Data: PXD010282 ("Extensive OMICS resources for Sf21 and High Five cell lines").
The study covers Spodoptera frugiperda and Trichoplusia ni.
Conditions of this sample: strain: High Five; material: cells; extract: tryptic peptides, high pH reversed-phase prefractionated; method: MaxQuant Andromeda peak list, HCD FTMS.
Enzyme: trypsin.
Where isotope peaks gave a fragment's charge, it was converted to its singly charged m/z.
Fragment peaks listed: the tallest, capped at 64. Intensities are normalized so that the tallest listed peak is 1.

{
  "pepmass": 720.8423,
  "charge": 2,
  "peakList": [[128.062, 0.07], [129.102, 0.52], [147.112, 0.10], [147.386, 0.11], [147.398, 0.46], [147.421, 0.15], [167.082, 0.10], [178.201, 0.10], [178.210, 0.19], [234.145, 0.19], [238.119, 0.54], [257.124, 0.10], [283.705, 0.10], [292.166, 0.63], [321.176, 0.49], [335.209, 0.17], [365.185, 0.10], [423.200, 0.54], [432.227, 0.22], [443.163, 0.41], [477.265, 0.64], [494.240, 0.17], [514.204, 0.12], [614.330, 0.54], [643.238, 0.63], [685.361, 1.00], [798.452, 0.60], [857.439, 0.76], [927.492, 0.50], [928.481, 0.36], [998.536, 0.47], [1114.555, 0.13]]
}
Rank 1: KYC[+47.9847]AEIAHGVSSK
Match confidence: strong, 85%
Also possible: something else - very weak, 15%
Explained intensity: 61%
Bonds covered: 10 of 12
Observed mass: 1439.670 Da
Order not fixed by the main ion series: K1-Y2, G9-V10
Identified fragments: 129.10 [y1-H2O]; 147.11 [y1]; 234.15 [y2]; 292.17 [b2]; 321.18 [y3]; 443.16 [b3]; 477.27 [y5]; 514.20 [b4]; 614.33 [y6]; 643.24 [b5]; 685.36 [y7]; 798.45 [y8]; 927.49 [y9]; 998.54 [y10]